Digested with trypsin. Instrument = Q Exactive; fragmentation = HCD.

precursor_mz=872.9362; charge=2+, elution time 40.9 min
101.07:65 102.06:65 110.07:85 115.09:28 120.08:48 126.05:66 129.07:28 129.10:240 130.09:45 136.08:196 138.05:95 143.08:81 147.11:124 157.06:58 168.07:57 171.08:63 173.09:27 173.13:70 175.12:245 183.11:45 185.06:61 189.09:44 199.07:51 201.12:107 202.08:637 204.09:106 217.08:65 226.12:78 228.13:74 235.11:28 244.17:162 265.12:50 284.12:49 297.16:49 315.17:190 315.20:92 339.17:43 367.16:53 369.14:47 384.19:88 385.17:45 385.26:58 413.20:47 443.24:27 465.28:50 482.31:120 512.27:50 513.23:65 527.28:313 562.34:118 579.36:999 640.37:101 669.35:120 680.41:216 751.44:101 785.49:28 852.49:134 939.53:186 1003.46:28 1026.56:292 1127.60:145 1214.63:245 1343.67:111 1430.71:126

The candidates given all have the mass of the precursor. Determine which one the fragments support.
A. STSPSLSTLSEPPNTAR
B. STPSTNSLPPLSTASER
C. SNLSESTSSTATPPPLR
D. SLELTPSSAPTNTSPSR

The answer is C, SNLSESTSSTATPPPLR.

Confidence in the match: near certain, 99%
Matched peaks: y5 = 579.36, b2 = 202.08, y10 = 1026.56, y1 = 175.12, y12 = 1214.63, y6 = 680.41, b3 = 315.17, y9 = 939.53, y11 = 1127.60, y8 = 852.49, y14 = 1430.71, y4 = 482.31, y5-NH3 = 562.34, y13 = 1343.67, int. LS = 201.12, y7 = 751.44, b4-H2O = 384.19, int. NL = 228.13, int. LS-CO = 173.13, imm E = 102.06, b5-H2O = 513.23, int. SE = 217.08, int. ST-H2O = 171.08, b2-NH3 = 185.06, y3 = 385.26, int. SE-H2O = 199.07, y4-NH3 = 465.28, b3-H2O = 297.16, b4-NH3 = 385.17, int. LS-H2O = 183.11, int. ST = 189.09, int. TA = 173.09